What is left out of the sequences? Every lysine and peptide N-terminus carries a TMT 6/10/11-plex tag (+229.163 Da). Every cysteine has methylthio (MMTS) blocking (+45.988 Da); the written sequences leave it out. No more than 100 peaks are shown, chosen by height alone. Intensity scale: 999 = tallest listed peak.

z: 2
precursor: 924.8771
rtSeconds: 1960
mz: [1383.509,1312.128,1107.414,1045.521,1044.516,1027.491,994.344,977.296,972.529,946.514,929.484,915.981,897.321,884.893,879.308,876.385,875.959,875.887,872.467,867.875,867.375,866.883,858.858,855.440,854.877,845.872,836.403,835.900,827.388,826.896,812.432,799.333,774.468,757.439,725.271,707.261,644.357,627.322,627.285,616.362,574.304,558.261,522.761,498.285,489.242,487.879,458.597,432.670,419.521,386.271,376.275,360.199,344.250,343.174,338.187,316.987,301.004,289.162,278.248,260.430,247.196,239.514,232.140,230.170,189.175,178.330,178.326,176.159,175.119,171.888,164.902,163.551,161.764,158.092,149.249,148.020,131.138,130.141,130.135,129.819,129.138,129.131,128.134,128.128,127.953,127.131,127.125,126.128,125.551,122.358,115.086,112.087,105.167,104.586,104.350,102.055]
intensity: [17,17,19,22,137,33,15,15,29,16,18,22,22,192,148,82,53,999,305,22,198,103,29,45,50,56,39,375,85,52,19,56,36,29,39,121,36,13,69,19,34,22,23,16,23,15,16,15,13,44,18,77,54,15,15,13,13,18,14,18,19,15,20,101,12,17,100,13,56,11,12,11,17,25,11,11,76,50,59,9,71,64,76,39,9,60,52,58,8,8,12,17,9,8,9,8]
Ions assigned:
- 175.12: y1+
- 232.14: y2+
- 289.16: y3+
- 360.20: y4+
- 489.24: y5+
- 386.27: b1+
- 644.36: b3+
- 757.44: b4+
- 872.47: b5+
- 929.48: b6+
- 1044.52: b7+
- 522.76: b7++
- 158.09: y1-NH3+
- 343.17: y4-NH3+
- 558.26: y6-H3PO4+
- 707.26: y7-H3PO4+
- 879.31: y9-H3PO4+
- 1107.41: y11-H3PO4+
- 498.29: b2-NH3+
- 855.44: b5-NH3+
- 1027.49: b7-NH3+
- 616.36: a3+
- 875.89: p-H3PO4++
- 102.06: Imm-E
- 112.09: Imm-R-NH3
- 230.17: whole tag
- 126.13: reporter
- 127.13: reporter
- 127.13: reporter
- 128.13: reporter
- 128.13: reporter
- 129.13: reporter
- 129.14: reporter
- 130.14: reporter
- 130.14: reporter
- 131.14: reporter
- 876.39: p-H3PO4++ iso1
- 1045.52: b7+ iso1
Proposed sequence: REELDGDCS(+79.97)EAGGR, probability 99%
Modified residues: phosphorylation on S9
Elemental formula: C65[13C]4H115N21[15N]O31PS2
Error: +0.8 ppm
From protein: Serine/threonine/tyrosine-interacting-like protein 2 (Styxl2, Q148W8)
Organism: Mus musculus
Precursor neutral mass: 1847.740 Da
Residues the ladder does not order: C8-S9

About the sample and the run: The sample is from Mus musculus. Sample conditions: strain: C57BL/6J; material: quadriceps muscle; extract: TiO2 phosphopeptide enrichment (acetyl-lysine flow-through); sex: male; mixed groups: young, aged, aged + Corylin, pooled reference. Digestion enzyme: trypsin. Which instrument? Orbitrap Fusion Lumos.